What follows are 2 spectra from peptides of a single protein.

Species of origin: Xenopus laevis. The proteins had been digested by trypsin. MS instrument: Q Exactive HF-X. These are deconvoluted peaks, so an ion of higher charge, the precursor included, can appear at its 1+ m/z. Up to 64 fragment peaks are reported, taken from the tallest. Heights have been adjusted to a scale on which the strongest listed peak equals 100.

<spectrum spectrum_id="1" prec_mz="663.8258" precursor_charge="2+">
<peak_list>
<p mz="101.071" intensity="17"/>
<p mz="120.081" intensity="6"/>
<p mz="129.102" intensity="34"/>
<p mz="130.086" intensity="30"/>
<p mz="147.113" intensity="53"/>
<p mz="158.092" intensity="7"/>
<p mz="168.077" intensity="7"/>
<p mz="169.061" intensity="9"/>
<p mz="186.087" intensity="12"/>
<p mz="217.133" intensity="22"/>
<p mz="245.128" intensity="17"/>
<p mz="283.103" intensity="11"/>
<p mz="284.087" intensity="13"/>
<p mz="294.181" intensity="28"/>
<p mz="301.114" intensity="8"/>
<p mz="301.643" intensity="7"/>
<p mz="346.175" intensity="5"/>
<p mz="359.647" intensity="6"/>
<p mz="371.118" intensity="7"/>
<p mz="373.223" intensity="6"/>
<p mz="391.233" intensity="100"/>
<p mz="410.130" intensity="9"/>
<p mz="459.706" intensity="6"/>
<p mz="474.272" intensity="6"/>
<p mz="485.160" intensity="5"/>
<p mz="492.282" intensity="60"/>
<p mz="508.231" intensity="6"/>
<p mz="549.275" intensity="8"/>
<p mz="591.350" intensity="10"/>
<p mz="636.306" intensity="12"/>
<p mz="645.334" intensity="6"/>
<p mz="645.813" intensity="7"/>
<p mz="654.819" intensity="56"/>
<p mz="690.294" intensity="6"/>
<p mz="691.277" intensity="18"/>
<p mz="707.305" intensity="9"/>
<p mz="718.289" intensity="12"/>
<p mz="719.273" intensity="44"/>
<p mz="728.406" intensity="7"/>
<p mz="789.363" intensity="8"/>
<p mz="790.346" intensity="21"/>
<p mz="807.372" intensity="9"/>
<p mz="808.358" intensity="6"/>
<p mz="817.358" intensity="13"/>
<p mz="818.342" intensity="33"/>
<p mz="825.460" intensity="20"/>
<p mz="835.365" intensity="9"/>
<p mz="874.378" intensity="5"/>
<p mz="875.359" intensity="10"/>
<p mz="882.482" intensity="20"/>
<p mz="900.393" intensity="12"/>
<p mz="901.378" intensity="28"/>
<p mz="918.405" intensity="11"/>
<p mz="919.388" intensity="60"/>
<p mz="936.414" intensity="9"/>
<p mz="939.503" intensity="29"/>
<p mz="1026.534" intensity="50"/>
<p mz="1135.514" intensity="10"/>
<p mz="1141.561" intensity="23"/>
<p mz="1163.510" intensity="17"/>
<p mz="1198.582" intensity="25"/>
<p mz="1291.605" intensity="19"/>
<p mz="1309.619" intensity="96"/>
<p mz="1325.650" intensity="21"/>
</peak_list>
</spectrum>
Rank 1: QGDSGGPHVTPFK - high, 99%
Matched peaks: 101.071 -> a1, 120.081 -> F immonium, 129.102 -> y1-H2O, 130.086 -> y1-NH3, 147.113 -> y1, 158.092 -> a2, 168.077 -> b2-H2O, 169.061 -> b2-NH3, 186.087 -> b2, 217.133 -> internal PF-CO, 245.128 -> internal PF, 283.103 -> b3-H2O, 284.087 -> b3-NH3, 294.181 -> y2, 301.114 -> b3, 346.175 -> internal TPF, 359.647 -> b8-H2O++, 371.118 -> b4-NH3, 373.223 -> y3-H2O, 391.233 -> y3, 459.706 -> b10-H2O++, 474.272 -> y4-H2O, 485.160 -> b6-NH3, 492.282 -> y4, 508.231 -> b11-H2O++, 591.350 -> y5, 654.819 -> p-H2O++, 718.289 -> b8-H2O, 719.273 -> b8-NH3, 728.406 -> y6, 807.372 -> a9, 817.358 -> b9-H2O, 818.342 -> b9-NH3, 825.460 -> y7, 835.365 -> b9, 882.482 -> y8, 918.405 -> b10-H2O, 919.388 -> b10-NH3, 936.414 -> b10, 939.503 -> y9, 1026.534 -> y10, 1141.561 -> y11, 1163.510 -> b12-NH3, 1198.582 -> y12

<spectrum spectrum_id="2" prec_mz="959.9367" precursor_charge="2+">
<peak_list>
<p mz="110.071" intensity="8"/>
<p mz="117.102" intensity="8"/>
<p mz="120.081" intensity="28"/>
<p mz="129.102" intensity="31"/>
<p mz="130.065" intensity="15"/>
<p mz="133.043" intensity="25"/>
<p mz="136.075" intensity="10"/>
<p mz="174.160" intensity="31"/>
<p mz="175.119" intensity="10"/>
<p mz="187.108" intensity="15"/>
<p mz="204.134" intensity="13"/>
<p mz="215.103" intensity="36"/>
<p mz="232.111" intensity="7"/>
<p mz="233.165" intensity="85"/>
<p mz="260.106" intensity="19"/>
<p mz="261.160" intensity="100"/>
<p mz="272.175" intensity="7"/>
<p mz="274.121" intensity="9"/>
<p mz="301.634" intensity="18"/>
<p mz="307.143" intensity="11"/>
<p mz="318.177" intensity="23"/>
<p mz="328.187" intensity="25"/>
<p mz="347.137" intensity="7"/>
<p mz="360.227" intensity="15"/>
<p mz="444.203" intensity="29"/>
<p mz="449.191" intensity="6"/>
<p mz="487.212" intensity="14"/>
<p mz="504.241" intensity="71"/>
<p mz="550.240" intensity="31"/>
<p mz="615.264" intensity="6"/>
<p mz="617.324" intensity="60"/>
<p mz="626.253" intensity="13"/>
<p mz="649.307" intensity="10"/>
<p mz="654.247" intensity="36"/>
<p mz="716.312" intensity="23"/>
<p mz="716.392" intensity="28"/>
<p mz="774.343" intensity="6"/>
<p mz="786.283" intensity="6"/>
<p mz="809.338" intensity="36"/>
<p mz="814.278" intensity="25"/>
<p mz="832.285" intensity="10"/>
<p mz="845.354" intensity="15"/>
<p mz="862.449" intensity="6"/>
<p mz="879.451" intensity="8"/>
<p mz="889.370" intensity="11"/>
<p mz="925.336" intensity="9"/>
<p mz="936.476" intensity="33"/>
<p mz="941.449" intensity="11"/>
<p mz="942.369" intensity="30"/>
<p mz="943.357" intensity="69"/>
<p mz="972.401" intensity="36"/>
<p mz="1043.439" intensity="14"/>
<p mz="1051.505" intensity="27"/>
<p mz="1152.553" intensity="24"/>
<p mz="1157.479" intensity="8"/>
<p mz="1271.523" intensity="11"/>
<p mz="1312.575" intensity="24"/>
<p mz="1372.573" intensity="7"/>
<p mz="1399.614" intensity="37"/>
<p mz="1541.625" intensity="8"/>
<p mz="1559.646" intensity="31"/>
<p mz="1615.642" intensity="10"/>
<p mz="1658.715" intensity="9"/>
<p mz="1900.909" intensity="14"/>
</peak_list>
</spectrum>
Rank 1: FIVC[+57.0215]SC[+57.0215]TN[+0.9840]GYVLGENGK - high, 99%
Matched peaks: 120.081 -> F immonium, 129.102 -> y1-H2O, 133.043 -> C(cam) immonium, 136.075 -> Y immonium, 187.108 -> y2-NH3, 204.134 -> y2, 232.111 -> internal VC[+57.0215]-CO, 233.165 -> a2, 260.106 -> internal VC[+57.0215], 261.160 -> b2, 318.177 -> y3, 347.137 -> internal VC[+57.0215]S, 360.227 -> b3, 487.212 -> y5-NH3, 504.241 -> y5, 617.324 -> y6, 716.392 -> y7, 879.451 -> y8, 936.476 -> y9, 1051.505 -> y10, 1152.553 -> y11, 1312.575 -> y12, 1399.614 -> y13, 1541.625 -> y14-H2O, 1559.646 -> y14, 1658.715 -> y15

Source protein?
coagulation factor Xa (f10.L, Q6PAG2).

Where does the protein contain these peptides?
FIVCSCTNGYVLGENGK (145-161), QGDSGGPHVTPFK (407-419).

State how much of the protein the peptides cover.
The peptides include 30 of the 462 residues of the protein (6%).